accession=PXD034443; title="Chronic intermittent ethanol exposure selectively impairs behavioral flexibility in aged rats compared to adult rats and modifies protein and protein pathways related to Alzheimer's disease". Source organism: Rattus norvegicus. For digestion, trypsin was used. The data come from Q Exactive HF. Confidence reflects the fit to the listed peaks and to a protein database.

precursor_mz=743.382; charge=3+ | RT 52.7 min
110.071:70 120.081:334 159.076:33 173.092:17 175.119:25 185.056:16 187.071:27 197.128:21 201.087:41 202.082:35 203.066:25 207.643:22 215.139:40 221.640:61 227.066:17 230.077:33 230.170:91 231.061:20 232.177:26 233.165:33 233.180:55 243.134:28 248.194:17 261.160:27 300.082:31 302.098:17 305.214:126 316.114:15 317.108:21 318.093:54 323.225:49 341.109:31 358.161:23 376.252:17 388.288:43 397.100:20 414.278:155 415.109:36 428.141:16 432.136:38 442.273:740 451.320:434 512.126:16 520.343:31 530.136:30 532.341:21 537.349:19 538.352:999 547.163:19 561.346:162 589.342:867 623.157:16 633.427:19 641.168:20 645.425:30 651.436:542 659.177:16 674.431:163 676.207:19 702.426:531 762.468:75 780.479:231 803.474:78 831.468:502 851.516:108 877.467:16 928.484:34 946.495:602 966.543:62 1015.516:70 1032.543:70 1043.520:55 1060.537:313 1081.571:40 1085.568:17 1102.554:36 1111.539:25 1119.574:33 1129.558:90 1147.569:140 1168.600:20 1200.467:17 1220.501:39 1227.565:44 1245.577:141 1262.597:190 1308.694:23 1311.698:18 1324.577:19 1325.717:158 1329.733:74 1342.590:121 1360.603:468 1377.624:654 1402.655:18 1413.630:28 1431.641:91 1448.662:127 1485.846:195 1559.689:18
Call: (tmtpro)-HFLEDNSDDAELSK(tmtpro) [0.99]
Calculated mass: 2227.1254 Da
Cleavages seen: 13 of 13
Taxon: Rattus norvegicus
Measured neutral mass: 2227.124 Da
Explained peaks: y1 = 451.320; y2 = 538.352; y3 = 651.436; y4 = 780.479; y5 = 851.516; y6 = 966.543; y7 = 1081.571; y8 = 1168.600; b1 = 442.273; b1²⁺ = 221.640; b2 = 589.342; b3 = 702.426; b4 = 831.468; b5 = 946.495; b6 = 1060.537; b7 = 1147.569; b8 = 1262.597; b9 = 1377.624; b10 = 1448.662; y2-H2O = 520.343; y3-H2O = 633.427; y4-H2O = 762.468; b5-H2O = 928.484; b6-NH3 = 1043.520; b7-H2O = 1129.558; b8-NH3 = 1245.577; b9-NH3 = 1360.603; b10-NH3 = 1431.641; b11-H2O = 1559.689; a1 = 414.278; a2 = 561.346; a3 = 674.431; a4 = 803.474; a6 = 1032.543; a7 = 1119.574; DA-CO internal = 159.076; AE-CO internal = 173.092; SD-H2O internal = 185.056; DA internal = 187.071; AE internal = 201.087; NS internal = 202.082; SD internal = 203.066; LE-CO internal = 215.139; DN internal = 230.077; DD internal = 231.061; FL-CO internal = 233.165; LE internal = 243.134; FL internal = 261.160; SDD-H2O internal = 300.082; DDA internal = 302.098; DAE internal = 316.114; DNS internal = 317.108; SDD internal = 318.093; LED internal = 358.161; DNSD internal = 432.136; imm(H) = 110.071; imm(F) = 120.081; cleaved tag = 305.214